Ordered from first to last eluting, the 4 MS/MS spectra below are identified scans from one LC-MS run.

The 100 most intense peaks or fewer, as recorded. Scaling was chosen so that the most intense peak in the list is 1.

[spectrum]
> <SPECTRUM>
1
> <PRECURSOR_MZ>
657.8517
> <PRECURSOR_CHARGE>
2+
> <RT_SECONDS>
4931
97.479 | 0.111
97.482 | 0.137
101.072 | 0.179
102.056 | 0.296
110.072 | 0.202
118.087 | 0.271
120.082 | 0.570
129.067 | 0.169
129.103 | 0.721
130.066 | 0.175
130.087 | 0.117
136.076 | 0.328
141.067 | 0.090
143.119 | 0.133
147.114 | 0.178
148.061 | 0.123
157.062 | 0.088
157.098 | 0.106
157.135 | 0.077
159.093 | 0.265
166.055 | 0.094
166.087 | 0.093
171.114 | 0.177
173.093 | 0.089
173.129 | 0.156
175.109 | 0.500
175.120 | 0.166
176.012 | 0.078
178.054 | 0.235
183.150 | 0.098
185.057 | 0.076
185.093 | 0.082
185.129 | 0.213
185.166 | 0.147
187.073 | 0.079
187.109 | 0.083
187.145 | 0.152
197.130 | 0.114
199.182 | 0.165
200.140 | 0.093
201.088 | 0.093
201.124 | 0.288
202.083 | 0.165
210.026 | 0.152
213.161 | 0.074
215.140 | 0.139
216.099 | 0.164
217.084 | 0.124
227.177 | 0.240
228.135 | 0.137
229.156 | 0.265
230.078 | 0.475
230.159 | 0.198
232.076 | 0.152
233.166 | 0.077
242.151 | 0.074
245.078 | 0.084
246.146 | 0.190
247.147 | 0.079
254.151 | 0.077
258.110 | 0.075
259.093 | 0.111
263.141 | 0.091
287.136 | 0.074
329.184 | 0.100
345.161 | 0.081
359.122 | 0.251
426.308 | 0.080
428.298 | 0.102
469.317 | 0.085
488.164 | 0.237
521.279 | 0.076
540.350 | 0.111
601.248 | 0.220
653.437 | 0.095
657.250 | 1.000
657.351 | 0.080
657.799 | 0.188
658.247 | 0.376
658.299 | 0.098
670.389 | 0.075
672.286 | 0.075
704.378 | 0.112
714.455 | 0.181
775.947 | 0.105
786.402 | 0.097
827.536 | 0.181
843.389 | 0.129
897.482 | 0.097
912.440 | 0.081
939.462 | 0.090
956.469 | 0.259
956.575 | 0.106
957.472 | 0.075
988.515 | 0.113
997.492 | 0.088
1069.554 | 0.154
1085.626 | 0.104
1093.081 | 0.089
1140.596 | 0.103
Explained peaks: 102.056 = Imm-E | 118.087 = y1 | 157.098 = y2-H2O | 175.109 = y2 | 202.083 = a2 | 228.135 = y3-H2O | 230.078 = b2 | 242.151 = int(LAG) | 246.146 = y3 | 247.147 = y3 iso1 | 359.122 = b3 | 426.308 = int(KLLA) | 469.317 = int(LNKL) | 488.164 = b4 | 601.248 = b5 | 714.455 = y7 | 827.536 = y8 | 843.389 = b7 | 956.469 = b8 | 956.575 = y9 | 957.472 = b8 iso1 | 1069.554 = b9 | 1085.626 = y10 | 1140.596 = b10
Best candidate: NDEELNKLLAGV (99%)

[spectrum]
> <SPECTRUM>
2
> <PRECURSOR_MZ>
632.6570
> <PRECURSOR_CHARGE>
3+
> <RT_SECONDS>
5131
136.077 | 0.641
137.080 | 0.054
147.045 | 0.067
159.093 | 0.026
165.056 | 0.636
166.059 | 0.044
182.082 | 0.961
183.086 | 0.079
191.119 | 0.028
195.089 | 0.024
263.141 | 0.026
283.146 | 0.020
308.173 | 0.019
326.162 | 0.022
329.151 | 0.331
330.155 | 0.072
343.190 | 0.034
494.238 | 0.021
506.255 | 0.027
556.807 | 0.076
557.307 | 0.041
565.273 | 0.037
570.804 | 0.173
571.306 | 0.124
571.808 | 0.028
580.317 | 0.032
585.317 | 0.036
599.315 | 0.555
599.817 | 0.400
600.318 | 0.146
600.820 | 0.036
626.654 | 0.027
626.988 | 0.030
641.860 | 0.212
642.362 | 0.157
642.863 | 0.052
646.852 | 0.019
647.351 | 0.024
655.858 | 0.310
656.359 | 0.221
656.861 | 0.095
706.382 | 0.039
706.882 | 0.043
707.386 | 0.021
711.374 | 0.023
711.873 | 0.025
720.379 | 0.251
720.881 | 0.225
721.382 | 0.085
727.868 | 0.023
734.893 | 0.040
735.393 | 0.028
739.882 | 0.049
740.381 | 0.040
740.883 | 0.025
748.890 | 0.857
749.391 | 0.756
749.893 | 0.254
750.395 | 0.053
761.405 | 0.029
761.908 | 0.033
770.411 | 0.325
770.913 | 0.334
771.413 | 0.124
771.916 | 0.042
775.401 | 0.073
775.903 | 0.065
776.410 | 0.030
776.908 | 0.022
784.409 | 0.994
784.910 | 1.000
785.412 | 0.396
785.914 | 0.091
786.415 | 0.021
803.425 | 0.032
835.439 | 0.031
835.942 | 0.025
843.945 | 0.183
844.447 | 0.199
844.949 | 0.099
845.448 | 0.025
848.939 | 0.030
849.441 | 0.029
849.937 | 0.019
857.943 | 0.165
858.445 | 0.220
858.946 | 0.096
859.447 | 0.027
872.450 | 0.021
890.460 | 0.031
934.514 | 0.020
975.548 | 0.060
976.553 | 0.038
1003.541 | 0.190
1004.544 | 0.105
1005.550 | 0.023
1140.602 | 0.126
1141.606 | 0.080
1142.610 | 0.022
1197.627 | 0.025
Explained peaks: 136.077 = Imm-Y | 137.080 = Imm-Y iso1 | 159.093 = Imm-W | 182.082 = y1 | 183.086 = y1 iso1 | 195.089 = int(HG) | 308.173 = int(IHG) | 326.162 = b2-NH3 | 329.151 = y2 | 330.155 = y2 iso1 | 343.190 = b2 | 506.255 = b3 | 570.804 = b9²⁺ | 571.306 = b9²⁺ iso1 | 571.808 = b9²⁺ iso2 | 599.315 = b10²⁺ | 599.817 = b10²⁺ iso1 | 600.318 = b10²⁺ iso2 | 600.820 = b10²⁺ iso3 | 626.654 = p-H2O³⁺ | 626.988 = p-H2O³⁺ iso1 | 646.852 = b11-H2O²⁺ | 647.351 = b11-H2O²⁺ iso1 | 655.858 = b11²⁺ | 656.359 = b11²⁺ iso1 | 656.861 = b11²⁺ iso2 | 711.374 = b12-H2O²⁺ | 711.873 = b12-H2O²⁺ iso1 | 720.379 = b12²⁺ | 720.881 = b12²⁺ iso1 | 721.382 = b12²⁺ iso2 | 739.882 = b13-H2O²⁺ | 740.381 = b13-H2O²⁺ iso1 | 740.883 = b13-H2O²⁺ iso2 | 748.890 = b13²⁺ | 749.391 = b13²⁺ iso1 | 749.893 = b13²⁺ iso2 | 750.395 = b13²⁺ iso3 | 775.401 = b14-H2O²⁺ | 775.903 = b14-H2O²⁺ iso1 | 776.410 = b14-H2O²⁺ iso2 | 776.908 = b14-H2O²⁺ iso3 | 784.409 = b14²⁺ | 784.910 = b14²⁺ iso1 | 785.412 = b14²⁺ iso2 | 785.914 = b14²⁺ iso3 | 803.425 = b6 | 848.939 = b15-H2O²⁺ | 849.441 = b15-H2O²⁺ iso1 | 849.937 = b15-H2O²⁺ iso2 | 857.943 = b15²⁺ | 858.445 = b15²⁺ iso1 | 858.946 = b15²⁺ iso2 | 859.447 = b15²⁺ iso3 | 872.450 = b7-H2O | 890.460 = b7 | 975.548 = a8 | 976.553 = a8 iso1 | 1003.541 = b8 | 1004.544 = b8 iso1 | 1005.550 = b8 iso2 | 1140.602 = b9 | 1141.606 = b9 iso1 | 1142.610 = b9 iso2 | 1197.627 = b10
Best candidate: WRYPSLSIHGIEGAFY (99%)

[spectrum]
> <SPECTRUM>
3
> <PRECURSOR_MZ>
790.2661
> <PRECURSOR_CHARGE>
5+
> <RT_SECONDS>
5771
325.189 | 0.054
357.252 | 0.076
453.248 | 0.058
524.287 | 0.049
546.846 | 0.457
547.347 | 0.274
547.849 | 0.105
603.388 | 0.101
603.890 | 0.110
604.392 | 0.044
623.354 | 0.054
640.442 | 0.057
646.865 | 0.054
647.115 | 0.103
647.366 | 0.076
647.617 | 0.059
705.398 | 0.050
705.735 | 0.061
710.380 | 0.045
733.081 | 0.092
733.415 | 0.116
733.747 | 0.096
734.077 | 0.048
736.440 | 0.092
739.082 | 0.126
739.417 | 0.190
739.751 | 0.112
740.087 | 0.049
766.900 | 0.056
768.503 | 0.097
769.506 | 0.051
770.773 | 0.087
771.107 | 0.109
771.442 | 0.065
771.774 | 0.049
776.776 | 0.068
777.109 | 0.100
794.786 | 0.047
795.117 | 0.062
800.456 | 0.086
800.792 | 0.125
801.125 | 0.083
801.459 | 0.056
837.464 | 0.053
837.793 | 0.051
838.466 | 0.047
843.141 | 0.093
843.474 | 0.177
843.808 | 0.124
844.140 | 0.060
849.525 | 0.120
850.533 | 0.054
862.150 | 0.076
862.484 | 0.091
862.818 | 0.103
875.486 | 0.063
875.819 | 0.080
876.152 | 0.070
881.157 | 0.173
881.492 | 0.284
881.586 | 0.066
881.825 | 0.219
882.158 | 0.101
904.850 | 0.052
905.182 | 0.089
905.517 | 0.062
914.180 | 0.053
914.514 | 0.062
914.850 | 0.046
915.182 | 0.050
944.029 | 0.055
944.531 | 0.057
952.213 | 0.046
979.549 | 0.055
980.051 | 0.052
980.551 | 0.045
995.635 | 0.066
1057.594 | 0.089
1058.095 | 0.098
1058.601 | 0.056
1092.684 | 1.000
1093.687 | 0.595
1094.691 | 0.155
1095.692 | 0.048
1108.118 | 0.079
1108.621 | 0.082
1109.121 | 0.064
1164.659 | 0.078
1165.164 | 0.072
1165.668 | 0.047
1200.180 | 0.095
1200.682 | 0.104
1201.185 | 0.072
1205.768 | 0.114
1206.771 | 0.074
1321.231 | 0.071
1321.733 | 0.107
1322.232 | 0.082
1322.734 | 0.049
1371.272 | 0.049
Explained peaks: 325.189 = int(LPN) | 357.252 = y3 | 453.248 = int(PNIQ) | 524.287 = b9²⁺ | 546.846 = y10²⁺ | 547.347 = y10²⁺ iso1 | 547.849 = y10²⁺ iso2 | 603.388 = y11²⁺ | 603.890 = y11²⁺ iso1 | 604.392 = y11²⁺ iso2 | 623.354 = int(PNIQAV) | 640.442 = y6 | 705.398 = b19³⁺ | 705.735 = b19³⁺ iso1 | 739.082 = b20³⁺ | 739.417 = b20³⁺ iso1 | 739.751 = b20³⁺ iso2 | 740.087 = b20³⁺ iso3 | 766.900 = b13²⁺ | 768.503 = y7 | 769.506 = y7 iso1 | 776.776 = b21³⁺ | 777.109 = b21³⁺ iso1 | 800.456 = b22³⁺ | 800.792 = b22³⁺ iso1 | 801.125 = b22³⁺ iso2 | 801.459 = b22³⁺ iso3 | 843.141 = b23³⁺ | 843.474 = b23³⁺ iso1 | 843.808 = b23³⁺ iso2 | 844.140 = b23³⁺ iso3 | 862.150 = b24³⁺ | 862.484 = b24³⁺ iso1 | 862.818 = b24³⁺ iso2 | 881.157 = b25³⁺ | 881.492 = b25³⁺ iso1 | 881.586 = y8 | 881.825 = b25³⁺ iso2 | 882.158 = b25³⁺ iso3 | 914.180 = b26³⁺ | 914.514 = b26³⁺ iso1 | 914.850 = b26³⁺ iso2 | 915.182 = b26³⁺ iso3 | 944.029 = b16²⁺ | 944.531 = b16²⁺ iso1 | 979.549 = b17²⁺ | 980.051 = b17²⁺ iso1 | 980.551 = b17²⁺ iso2 | 995.635 = y9 | 1057.594 = b19²⁺ | 1058.095 = b19²⁺ iso1 | 1058.601 = b19²⁺ iso2 | 1092.684 = y10 | 1093.687 = y10 iso1 | 1094.691 = y10 iso2 | 1095.692 = y10 iso3 | 1108.118 = b20²⁺ | 1108.621 = b20²⁺ iso1 | 1109.121 = b20²⁺ iso2 | 1164.659 = b21²⁺ | 1165.164 = b21²⁺ iso1 | 1165.668 = b21²⁺ iso2 | 1200.180 = b22²⁺ | 1200.682 = b22²⁺ iso1 | 1201.185 = b22²⁺ iso2 | 1205.768 = y11 | 1206.771 = y11 iso1 | 1321.231 = b25²⁺ | 1321.733 = b25²⁺ iso1 | 1322.232 = b25²⁺ iso2 | 1322.734 = b25²⁺ iso3
Best candidate: HLQLAVRNDEELNKLLAGVTIAQGGVLPNIQAVLLPK picked at isotope +2 (99%)

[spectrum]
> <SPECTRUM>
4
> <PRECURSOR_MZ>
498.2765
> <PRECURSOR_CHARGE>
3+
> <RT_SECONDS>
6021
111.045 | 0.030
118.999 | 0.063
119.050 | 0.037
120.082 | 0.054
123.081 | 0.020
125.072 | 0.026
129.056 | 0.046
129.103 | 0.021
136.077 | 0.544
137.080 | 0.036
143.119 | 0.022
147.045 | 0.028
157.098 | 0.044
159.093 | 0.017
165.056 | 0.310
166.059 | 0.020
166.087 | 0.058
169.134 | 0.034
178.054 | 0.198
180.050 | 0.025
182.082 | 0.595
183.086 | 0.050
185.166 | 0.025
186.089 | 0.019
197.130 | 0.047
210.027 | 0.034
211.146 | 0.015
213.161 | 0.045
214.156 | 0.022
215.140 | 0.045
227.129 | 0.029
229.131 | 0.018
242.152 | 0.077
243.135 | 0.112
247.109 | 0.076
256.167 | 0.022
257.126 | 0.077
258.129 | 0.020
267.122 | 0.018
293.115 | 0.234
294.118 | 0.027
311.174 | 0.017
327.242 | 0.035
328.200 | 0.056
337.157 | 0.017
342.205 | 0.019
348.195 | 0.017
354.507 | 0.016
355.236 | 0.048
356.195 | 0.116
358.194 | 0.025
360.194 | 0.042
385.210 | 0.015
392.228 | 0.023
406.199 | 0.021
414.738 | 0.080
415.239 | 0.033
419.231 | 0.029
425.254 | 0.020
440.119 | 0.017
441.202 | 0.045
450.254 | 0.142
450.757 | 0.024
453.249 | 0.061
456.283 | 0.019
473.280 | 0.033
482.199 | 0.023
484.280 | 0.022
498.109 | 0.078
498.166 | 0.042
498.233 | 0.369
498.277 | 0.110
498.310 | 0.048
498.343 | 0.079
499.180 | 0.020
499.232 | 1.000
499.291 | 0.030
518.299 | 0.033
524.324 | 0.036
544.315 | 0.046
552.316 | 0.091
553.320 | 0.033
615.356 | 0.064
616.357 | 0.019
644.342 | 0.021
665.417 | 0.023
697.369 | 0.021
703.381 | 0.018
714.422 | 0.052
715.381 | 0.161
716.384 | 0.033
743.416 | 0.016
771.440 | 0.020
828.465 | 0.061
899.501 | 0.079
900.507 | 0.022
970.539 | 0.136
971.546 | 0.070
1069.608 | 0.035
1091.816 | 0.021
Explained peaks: 129.103 = a2 | 136.077 = Imm-Y | 137.080 = Imm-Y iso1 | 157.098 = b2 | 169.134 = int(PV-CO) | 182.082 = y1 | 183.086 = y1 iso1 | 185.166 = int(VL-CO) | 186.089 = int(GAG) | 197.130 = int(PV) | 213.161 = int(VL) | 215.140 = int(LE-CO) | 242.152 = int(AAV) | 243.135 = int(LE) | 256.167 = int(LAA) | 257.126 = int(GAGA) | 258.129 = int(GAGA) iso1 | 293.115 = y2-H2O | 294.118 = y2-H2O iso1 | 328.200 = a5 | 342.205 = int(VLE) | 348.195 = int(YLA) | 355.236 = int(LAAV) | 356.195 = b5 | 360.194 = int(PVY) | 406.199 = y3-H2O | 419.231 = int(YLAA) | 425.254 = a6 | 453.249 = b6 | 473.280 = int(PVYL) | 498.277 = p³⁺ | 524.324 = a7 | 544.315 = int(PVYLA) | 552.316 = b7 | 553.320 = b7 iso1 | 615.356 = int(PVYLAA) | 616.357 = int(PVYLAA) iso1 | 697.369 = b8-H2O | 715.381 = b8 | 716.384 = b8 iso1 | 828.465 = b9 | 899.501 = b10 | 900.507 = b10 iso1 | 970.539 = b11 | 971.546 = b11 iso1 | 1069.608 = b12
Best candidate: VGAGAPVYLAAVLEY (99%)

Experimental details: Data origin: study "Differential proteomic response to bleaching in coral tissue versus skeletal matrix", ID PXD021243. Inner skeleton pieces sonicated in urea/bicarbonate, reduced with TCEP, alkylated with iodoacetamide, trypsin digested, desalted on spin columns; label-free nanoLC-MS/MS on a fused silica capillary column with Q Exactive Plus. Sample conditions: organism: Montipora capitata; material: skeletal matrix; treatment: non-bleached. The proteins underwent trypsin digestion. Frag. method: HCD.